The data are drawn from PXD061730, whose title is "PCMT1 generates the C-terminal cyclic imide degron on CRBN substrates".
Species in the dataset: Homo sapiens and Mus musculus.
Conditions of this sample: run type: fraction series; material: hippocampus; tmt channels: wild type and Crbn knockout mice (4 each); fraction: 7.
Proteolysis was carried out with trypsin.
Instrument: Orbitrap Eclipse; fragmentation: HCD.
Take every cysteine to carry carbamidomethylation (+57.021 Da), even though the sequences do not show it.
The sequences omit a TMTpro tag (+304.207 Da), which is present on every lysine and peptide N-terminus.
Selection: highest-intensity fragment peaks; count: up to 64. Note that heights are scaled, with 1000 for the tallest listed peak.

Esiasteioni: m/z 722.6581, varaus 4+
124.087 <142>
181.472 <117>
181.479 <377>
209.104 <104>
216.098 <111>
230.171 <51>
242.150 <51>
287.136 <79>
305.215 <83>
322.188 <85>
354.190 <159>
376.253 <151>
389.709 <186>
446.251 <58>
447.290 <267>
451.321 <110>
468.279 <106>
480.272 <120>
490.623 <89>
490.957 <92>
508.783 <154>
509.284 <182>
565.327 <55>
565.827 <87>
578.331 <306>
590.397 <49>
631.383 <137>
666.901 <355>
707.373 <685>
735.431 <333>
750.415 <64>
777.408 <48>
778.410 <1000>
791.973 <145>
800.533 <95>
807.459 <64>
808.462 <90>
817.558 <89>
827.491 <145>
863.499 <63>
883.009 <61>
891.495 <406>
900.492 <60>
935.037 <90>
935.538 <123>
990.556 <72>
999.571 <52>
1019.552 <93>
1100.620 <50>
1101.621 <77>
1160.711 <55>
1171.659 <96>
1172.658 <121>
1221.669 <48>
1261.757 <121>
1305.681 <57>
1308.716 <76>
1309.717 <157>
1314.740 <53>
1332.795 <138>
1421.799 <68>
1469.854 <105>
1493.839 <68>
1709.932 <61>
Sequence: AAMEALQSQALHATSQQPLRK
Est. probability: 0.99
Modifications: only the fixed ones
Chemical formula: C112[13C]14H213N33[15N]4O37S
Bonds covered: 15 of 20
Observed mass: 2886.603 Da
Stretches of unproven order: S8-Q9, S15-Q17, P18-R20
Fragment matches:
124.087 <142> [?]
181.472 <117> [?]
181.479 <377> [?]
209.104 <104> [int(HA)]
216.098 <111> [int(QS)]
230.171 <51> [?]
242.150 <51> [int(LQ)]
287.136 <79> [int(SQA)]
305.215 <83> [tag ion]
322.188 <85> [int(ALH)]
354.190 <159> [?]
376.253 <151> [b1+]
389.709 <186> [?]
446.251 <58> [?]
447.290 <267> [b2+]
451.321 <110> [y1+]
468.279 <106> [?]
480.272 <120> [?]
490.623 <89> [y10+++]
490.957 <92> [y10+++ 13C]
508.783 <154> [?]
509.284 <182> [?]
565.327 <55> [?]
565.827 <87> [?]
578.331 <306> [b3+]
590.397 <49> [y2-NH3+]
631.383 <137> [y8++]
666.901 <355> [y9++]
707.373 <685> [b4+]
735.431 <333> [y10++]
750.415 <64> [a5+]
777.408 <48> [?]
778.410 <1000> [b5+]
791.973 <145> [y11++]
800.533 <95> [y4-NH3+]
807.459 <64> [?]
808.462 <90> [?]
817.558 <89> [y4+]
827.491 <145> [y12++]
863.499 <63> [a6+]
883.009 <61> [y13-NH3++]
891.495 <406> [b6+]
900.492 <60> [?]
935.037 <90> [y14++]
935.538 <123> [y14++ 13C]
990.556 <72> [y15-NH3++]
999.571 <52> [?]
1019.552 <93> [b7+]
1100.620 <50> [?]
1101.621 <77> [?]
1160.711 <55> [y7+]
1171.659 <96> [?]
1172.658 <121> [?]
1221.669 <48> [?]
1261.757 <121> [y8+]
1305.681 <57> [b10+]
1308.716 <76> [?]
1309.717 <157> [?]
1314.740 <53> [?]
1332.795 <138> [y9+]
1421.799 <68> [?]
1469.854 <105> [y10+]
1493.839 <68> [?]
1709.932 <61> [?]